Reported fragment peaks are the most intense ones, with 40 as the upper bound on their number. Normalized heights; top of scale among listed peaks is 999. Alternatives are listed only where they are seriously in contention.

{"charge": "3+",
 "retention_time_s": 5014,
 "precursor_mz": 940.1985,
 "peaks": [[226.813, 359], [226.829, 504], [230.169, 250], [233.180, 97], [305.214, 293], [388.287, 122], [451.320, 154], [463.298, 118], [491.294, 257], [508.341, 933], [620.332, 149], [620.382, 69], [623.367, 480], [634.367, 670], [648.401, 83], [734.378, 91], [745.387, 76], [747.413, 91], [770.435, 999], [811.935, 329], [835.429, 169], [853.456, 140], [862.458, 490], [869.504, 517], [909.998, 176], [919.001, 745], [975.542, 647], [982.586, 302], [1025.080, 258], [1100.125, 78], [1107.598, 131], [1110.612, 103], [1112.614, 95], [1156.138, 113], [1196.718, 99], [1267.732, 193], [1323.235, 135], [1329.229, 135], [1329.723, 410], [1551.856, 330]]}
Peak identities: 305.214 whole tag, 451.320 y1, 463.298 a1, 491.294 b1, 508.341 y2, 620.332 b2, 623.367 y3, 634.367 b5++, 648.401 int(NTK(tmtpro)), 734.378 b3, 747.413 b7++, 770.435 y4, 811.935 b8++, 835.429 b4, 853.456 b9-H2O++, 862.458 b9++, 869.504 y5, 909.998 b10-H2O++, 919.001 b10++, 975.542 b11++, 982.586 y6, 1025.080 b12++, 1100.125 y14++, 1196.718 y8, 1267.732 b5, 1551.856 y11
Possible identities:
1) (tmtpro)-WENTK(tmtpro)PEETLLVFDGK(tmtpro), probability 0.99
PTMs: a TMTpro tag on the N-terminus, a TMTpro tag on K5 and a TMTpro tag on K16; Chemical formula: C111[13C]21H207N23[15N]6O37; Theoretical neutral mass: 2817.5734 Da; Precursor mass error: +0.1 ppm; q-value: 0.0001; Protein: Outer membrane lipoprotein carrier protein (lolA, Q6MGT0); Protein positions: 73-88; Measured neutral mass: 2817.574 Da; Order not fixed by the main ion series: P6-E7

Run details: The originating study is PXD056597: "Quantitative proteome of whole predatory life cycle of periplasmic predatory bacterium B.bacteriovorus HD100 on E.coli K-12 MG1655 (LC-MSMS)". The sample derives from Bdellovibrio bacteriovorus HD100. Sample details: strain: HD100 and K-12 MG1655; material: cell pellet; genotype: wild type; medium: Ca/HEPES buffer. Protein digestion was performed with trypsin. The measurements were made on Orbitrap Fusion Lumos.